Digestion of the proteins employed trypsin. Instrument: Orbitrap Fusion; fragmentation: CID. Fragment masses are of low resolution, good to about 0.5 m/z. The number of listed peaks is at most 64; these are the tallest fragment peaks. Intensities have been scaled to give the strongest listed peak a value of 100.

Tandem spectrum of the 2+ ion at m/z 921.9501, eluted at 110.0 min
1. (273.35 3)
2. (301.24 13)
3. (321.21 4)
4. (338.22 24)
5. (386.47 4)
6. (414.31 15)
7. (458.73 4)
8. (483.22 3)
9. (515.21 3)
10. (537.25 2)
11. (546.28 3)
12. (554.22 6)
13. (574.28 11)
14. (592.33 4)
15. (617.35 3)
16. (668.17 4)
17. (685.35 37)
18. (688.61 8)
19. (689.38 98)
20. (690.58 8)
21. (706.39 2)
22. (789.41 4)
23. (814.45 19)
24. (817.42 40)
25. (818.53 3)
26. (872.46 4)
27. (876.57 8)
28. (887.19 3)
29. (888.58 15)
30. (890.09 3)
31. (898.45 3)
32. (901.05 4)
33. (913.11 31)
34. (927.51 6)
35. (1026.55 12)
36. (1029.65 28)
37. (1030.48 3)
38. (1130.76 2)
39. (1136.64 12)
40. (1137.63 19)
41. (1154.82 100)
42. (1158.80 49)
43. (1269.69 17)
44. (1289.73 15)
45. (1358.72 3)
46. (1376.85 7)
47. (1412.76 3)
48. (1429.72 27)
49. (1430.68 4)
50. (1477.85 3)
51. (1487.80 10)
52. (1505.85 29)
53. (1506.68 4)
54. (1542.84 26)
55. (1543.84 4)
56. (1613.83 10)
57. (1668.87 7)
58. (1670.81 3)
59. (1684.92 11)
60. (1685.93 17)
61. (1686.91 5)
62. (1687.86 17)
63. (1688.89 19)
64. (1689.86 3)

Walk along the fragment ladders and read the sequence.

From precursor m/z 921.9501 and charge 2+, the neutral mass comes to 1841.886 Da.

y series read C-terminus first; origin at water plus a proton (19.018):
y2 338.22: +319.20 = possibly R + Y (order not shown)
y4 554.22: +216.00 = possibly D + T, or E + S (order not shown)
y5 685.35: +131.13 = M
y6 814.45: +129.10 = E
y7 927.51: +113.06 = L/I
y8 1026.55: +99.04 = V
y9 1154.82: +128.27 = Q
y10 1269.69: +114.87 = D
y11 1429.72: +160.03 = C(+57.02)
y12 1542.84: +113.12 = L/I
What is left from the last y ion to MH+: 300.05 = A with the terminal +229.16

b ladder (N-terminus first), start = proton (1.007):
b1 301.24: +300.23 = A with the terminal +229.16
b2 414.31: +113.07 = L/I
b3 574.28: +159.97 = C(+57.02)
b4 689.38: +115.10 = D
b5 817.42: +128.04 = Q
b7 1029.65: +212.23 = possibly D + P, or L/I + V (order not shown)
b8 1158.80: +129.15 = E
b9 1289.73: +130.93 = M
b10 1376.85: +87.12 = S
b11 1505.85: +129.00 = E
b12 1668.87: +163.02 = Y
From the end of the b ladder to the whole peptide (MH+, less water): 156.01 = R

The peptide [+229.1629]-ALC[+57.0215]DQVIEMSEYR is the match, with a theoretical mass of 1841.885 Da. Telling L from I takes more than these masses.

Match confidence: 0.99
Identified fragments: y2 (338.22); y4 (554.22); y5 (685.35); y6 (814.45); y7 (927.51); y8 (1026.55); y9 (1154.82); y10 (1269.69); y11 (1429.72); y12 (1542.84); b1 (301.24); b2 (414.31); b3 (574.28); b4 (689.38); b5 (817.42); b7 (1029.65); b8 (1158.80); b9 (1289.73); b10 (1376.85); b11 (1505.85); b12 (1668.87); y2-NH3 (321.21); y4-NH3 (537.25); y9-H2O (1136.64); y9-NH3 (1137.63); y11-NH3 (1412.76); y11-H2O^2 (706.39); b6-H2O (898.45); b10-H2O (1358.72); b11-H2O (1487.80); a1 (273.35); a2 (386.47); a3 (546.28); a5 (789.41); a6 (888.58); a8 (1130.76); a11 (1477.85); p-H2O^2 (913.11); b4 13C (690.58); b5 13C (818.53); b7 13C (1030.48); y11 13C (1430.68); b11 13C (1506.68); y12 13C (1543.84)